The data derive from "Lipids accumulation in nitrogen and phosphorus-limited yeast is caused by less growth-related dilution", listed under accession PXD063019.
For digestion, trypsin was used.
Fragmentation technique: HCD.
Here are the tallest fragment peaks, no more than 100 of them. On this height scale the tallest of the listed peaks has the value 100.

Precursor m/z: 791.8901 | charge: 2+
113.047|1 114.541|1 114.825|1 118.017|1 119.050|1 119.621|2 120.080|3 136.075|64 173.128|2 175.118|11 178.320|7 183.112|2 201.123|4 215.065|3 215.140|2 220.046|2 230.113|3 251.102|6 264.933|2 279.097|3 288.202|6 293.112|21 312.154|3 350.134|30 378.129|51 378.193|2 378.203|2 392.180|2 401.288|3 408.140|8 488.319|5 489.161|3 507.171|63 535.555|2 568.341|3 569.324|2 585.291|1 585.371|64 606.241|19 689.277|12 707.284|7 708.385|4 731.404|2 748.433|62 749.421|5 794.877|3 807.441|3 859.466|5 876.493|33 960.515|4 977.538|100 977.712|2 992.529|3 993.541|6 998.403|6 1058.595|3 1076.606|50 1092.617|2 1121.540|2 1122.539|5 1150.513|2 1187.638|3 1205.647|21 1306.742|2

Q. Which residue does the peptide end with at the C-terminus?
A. Arginine (R)

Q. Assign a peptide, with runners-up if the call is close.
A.
1. [Acetyl]-GDYEVTQYPSLLR - almost certain, 99%

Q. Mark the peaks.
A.
  977.54 y8
  136.08 immonium Y
  585.37 y5
  507.17 b4
  748.43 y6
  378.13 b3
  1076.61 y9
  876.49 y7
  350.13 a3
  293.11 YE internal
  1205.65 y10
  606.24 b5
  689.28 b6-H2O
  175.12 y1
  408.14 DYE internal
  707.28 b6
  251.10 DY-CO internal
  998.40 b8
  288.20 y2
  859.47 y7-NH3
  488.32 y4
  201.12 VT internal
  960.52 y8-NH3
  230.11 TQ internal
  215.07 b2
  489.16 b4-H2O
  279.10 DY internal
  1187.64 y10-H2O
  1058.60 y9-H2O
  401.29 y3
  568.34 y5-NH3
  731.40 y6-NH3
  183.11 VT-H2O internal
  173.13 VT-CO internal
  392.18 YEV internal

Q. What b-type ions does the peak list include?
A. b2, b3, b4, b5, b6 and b8.

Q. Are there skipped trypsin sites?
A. Missed cleavages: none.

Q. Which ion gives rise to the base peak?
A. m/z: 977.538 | Ion: y8 | Description: the last 8 residues (TQYPSLLR), charge 1+

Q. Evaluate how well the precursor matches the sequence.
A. The computed m/z is 791.8910; the error is therefore -1.2 ppm.